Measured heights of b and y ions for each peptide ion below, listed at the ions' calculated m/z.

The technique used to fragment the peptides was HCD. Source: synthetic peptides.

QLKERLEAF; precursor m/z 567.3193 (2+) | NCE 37
166.0863   520 [y1]
237.1234   150 [y2]
242.1499   30 [b2]
446.7480   40 [y7^2]
449.2613   20 [b7^2]
484.7798   150 [b8^2]
503.2900   20 [y8^2]
635.3511   170 [y5]
655.3886   20 [b5]
764.3937   490 [y6]
892.4887   1000 [y7]
897.5153   50 [b7]
1005.5728   140 [y8]

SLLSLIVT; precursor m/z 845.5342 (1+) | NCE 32
201.1234   848 [b2]
219.1339   87 [y2]
314.2074   1000 [b3]
332.2180   22 [y3]
401.2395   674 [b4]
514.3235   826 [b5]
627.4076   326 [b6]
726.4760   43 [b7]

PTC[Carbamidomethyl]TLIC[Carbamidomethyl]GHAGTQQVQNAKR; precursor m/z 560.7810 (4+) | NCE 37
175.1190   380 [y1]
199.1077   250 [b2]
303.2139   110 [y2]
308.6799   30 [y5^2]
358.2141   50 [y6^2]
359.1384   100 [b3]
374.2510   180 [y3]
460.1860   170 [b4]
488.2939   530 [y4]
518.9233   20 [y14^3]
520.7363   80 [b9^2]
556.2548   100 [b10^2]
573.2701   230 [b5]
584.7655   70 [b11^2]
600.8258   70 [y11^2]
616.3525   1000 [y5]
635.2894   110 [b12^2]
669.3553   150 [y12^2]
686.3542   100 [b6]
697.8660   140 [y13^2]
699.3187   110 [b13^2]
715.4210   430 [y6]
763.3480   70 [b14^2]
777.8813   240 [y14^2]
834.4233   210 [y15^2]
843.4796   180 [y7]
890.9654   120 [y16^2]
941.4893   110 [y17^2]
971.5381   70 [y8]
1021.5046   40 [y18^2]
1072.5858   50 [y9]
1129.6073   210 [y10]
1200.6444   180 [y11]

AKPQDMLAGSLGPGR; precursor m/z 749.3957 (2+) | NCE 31
175.1190   50 [y1]
200.1394   60 [b2]
329.1932   30 [y3]
386.2146   90 [y4]
499.2987   30 [y5]
540.2776   20 [b5]
586.3307   30 [y6]
601.3033   20 [y12^2]
643.3522   220 [y7]
649.8297   1000 [y13^2]
713.8772   80 [y14^2]
714.3893   340 [y8]
827.4734   150 [y9]
958.5139   120 [y10]
1073.5408   270 [y11]
1201.5994   80 [y12]
1298.6521   260 [y13]

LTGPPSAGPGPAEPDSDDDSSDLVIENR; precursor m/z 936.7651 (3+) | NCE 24
175.1190   80 [y1]
289.1619   150 [y2]
418.2045   370 [y3]
531.2885   610 [y4]
553.2980   100 [b6]
624.3351   240 [b7]
630.3569   280 [y5]
681.3566   170 [b8]
732.8260   40 [y13^2]
743.4410   110 [y6]
835.4308   150 [b10]
838.8659   1000 [y15^2]
858.4680   140 [y7]
903.3872   70 [y16^2]
945.5000   210 [y8]
987.4322   100 [y18^2]
1003.5208   200 [b12]
1032.5320   130 [y9]
1064.4692   300 [y20^2]
1092.9800   190 [y21^2]
1132.5634   750 [b13]
1147.5590   110 [y10]
1220.5410   30 [y24^2]
1262.5859   110 [y11]
1377.6128   50 [y12]
1464.6449   50 [y13]
1676.7246   140 [y15]

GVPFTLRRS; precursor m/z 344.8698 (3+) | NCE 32
106.0499   20 [y1]
157.0972   120 [b2]
262.1510   60 [y2]
266.1717   20 [y4^2]
316.6956   120 [y5^2]
386.2292   90 [b7^2]
390.2298   760 [y6^2]
401.2183   50 [b4]
438.7561   1000 [y7^2]
615.3501   470 [b6]
632.3839   120 [y5]
779.4523   20 [y6]

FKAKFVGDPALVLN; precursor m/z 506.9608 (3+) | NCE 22
133.0608   1000 [y1]
246.1448   390 [y2]
276.1707   40 [b2]
345.2133   20 [y3]
531.2925   100 [b10^2]
587.8346   550 [b11^2]
622.3712   10 [b5]
637.3688   870 [b12^2]
693.9108   280 [b13^2]
721.4396   30 [b6]
893.4880   20 [b8]
1061.5779   10 [b10]
1174.6619   20 [b11]
1273.7303   10 [b12]

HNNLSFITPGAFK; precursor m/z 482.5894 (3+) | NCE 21
147.1128   20 [y1]
240.1217   60 [b4^2]
252.1091   30 [b2]
260.1499   300 [y5^2]
283.6377   140 [b5^2]
294.1812   20 [y2]
310.6738   180 [y6^2]
357.1719   40 [b6^2]
365.2183   10 [y3]
366.1520   170 [b3]
367.2158   70 [y7^2]
413.7140   130 [b7^2]
422.2398   50 [y4]
440.7500   50 [y8^2]
464.2378   460 [b8^2]
479.2361   200 [b4]
519.2925   1000 [y5]
566.2681   320 [b5]
620.3402   980 [y6]
713.3365   770 [b6]
733.4243   430 [y7]
826.4206   210 [b7]
880.4927   240 [y8]
927.4683   60 [b8]
967.5247   50 [y9]

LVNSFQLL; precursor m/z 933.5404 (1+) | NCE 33
132.1019   360 [y1]
213.1598   1000 [b2]
327.2027   890 [b3]
373.2445   240 [y3]
414.2347   850 [b4]
561.3031   490 [b5]
689.3617   570 [b6]
802.4457   310 [b7]

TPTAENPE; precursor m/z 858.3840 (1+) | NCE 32
245.1132   1000 [y2]
300.1554   200 [b3]
359.1561   300 [y3]
371.1925   350 [b4]
500.2351   580 [b5]
614.2780   650 [b6]

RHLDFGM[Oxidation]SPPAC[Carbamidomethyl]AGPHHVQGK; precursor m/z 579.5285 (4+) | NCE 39
147.1128   370 [y1]
204.1343   310 [y2]
261.6428   370 [b4^2]
294.1673   190 [b2]
332.1928   260 [y3]
335.1770   140 [b5^2]
363.6877   670 [b6^2]
364.1785   230 [y10^3]
407.2514   210 [b3]
420.2085   80 [y12^3]
431.2613   170 [y4]
437.2054   130 [b7^2]
522.2783   850 [b4]
545.7642   160 [y10^2]
568.3202   240 [y5]
629.8091   520 [y12^2]
669.3467   180 [b5]
678.3355   340 [y13^2]
726.3682   1000 [b6]
859.4533   220 [y8]
873.4036   140 [b7]
897.4141   100 [y17^2]
930.4904   130 [y9]
960.4356   60 [b8]
1090.5211   100 [y10]
1161.5582   70 [y11]
1258.6110   130 [y12]

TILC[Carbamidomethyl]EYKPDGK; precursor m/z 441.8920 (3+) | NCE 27
147.1128   30 [y1]
204.1343   240 [y2]
215.1390   160 [b2]
354.1898   20 [y6^2]
416.2140   190 [y4]
498.7264   430 [y8^2]
544.3090   60 [y5]
555.2684   1000 [y9^2]
560.7708   50 [b9^2]
611.8105   90 [y10^2]
707.3723   120 [y6]
836.4149   240 [y7]
996.4455   100 [y8]